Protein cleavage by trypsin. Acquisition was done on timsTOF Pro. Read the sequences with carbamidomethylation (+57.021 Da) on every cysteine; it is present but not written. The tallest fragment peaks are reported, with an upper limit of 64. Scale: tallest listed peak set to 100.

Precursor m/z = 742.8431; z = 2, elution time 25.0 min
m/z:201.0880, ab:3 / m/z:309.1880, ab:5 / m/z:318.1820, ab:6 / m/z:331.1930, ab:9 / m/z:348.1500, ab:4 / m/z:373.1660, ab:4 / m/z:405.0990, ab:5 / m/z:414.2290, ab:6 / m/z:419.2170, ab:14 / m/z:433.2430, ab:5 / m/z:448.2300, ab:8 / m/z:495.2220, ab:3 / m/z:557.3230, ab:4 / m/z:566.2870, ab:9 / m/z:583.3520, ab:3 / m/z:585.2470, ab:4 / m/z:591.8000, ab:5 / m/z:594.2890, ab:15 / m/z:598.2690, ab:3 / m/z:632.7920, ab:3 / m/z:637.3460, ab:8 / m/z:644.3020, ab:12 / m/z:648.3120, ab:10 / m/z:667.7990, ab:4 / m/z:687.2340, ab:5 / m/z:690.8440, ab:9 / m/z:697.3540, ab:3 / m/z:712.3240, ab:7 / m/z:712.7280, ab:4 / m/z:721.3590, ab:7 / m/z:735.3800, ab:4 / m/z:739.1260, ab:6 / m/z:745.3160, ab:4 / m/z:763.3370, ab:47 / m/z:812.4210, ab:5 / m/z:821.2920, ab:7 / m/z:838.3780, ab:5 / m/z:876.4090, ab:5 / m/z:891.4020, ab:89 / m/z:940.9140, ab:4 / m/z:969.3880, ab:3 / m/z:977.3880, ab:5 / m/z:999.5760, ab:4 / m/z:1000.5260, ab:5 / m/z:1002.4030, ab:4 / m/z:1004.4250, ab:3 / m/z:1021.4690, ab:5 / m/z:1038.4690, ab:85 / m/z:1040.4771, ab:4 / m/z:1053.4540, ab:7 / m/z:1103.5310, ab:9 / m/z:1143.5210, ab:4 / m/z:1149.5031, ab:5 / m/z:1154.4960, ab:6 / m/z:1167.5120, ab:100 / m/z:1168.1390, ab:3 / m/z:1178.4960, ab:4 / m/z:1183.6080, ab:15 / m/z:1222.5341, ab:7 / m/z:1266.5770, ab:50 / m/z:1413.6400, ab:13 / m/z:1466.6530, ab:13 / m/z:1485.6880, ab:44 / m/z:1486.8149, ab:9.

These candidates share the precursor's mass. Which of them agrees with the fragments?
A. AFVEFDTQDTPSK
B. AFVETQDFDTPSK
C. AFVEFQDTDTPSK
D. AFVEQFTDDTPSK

Answer: C (AFVEFQDTDTPSK). Matches among the b and y ions: 10 for A, 8 for B, 12 for C and 9 for D.

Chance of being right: 99%
Assignments: 1167.5120 y10, 891.4020 y8, 1038.4690 y9, 1266.5770 y11, 763.3370 y7, 594.2890 b5, 1413.6400 y12, 648.3120 y6, 331.1930 y3, 1053.4540 b9, 414.2290 y4-H2O, 1154.4960 b10, 318.1820 b3, 1149.5031 y10-H2O, 373.1660 y7-H2O^2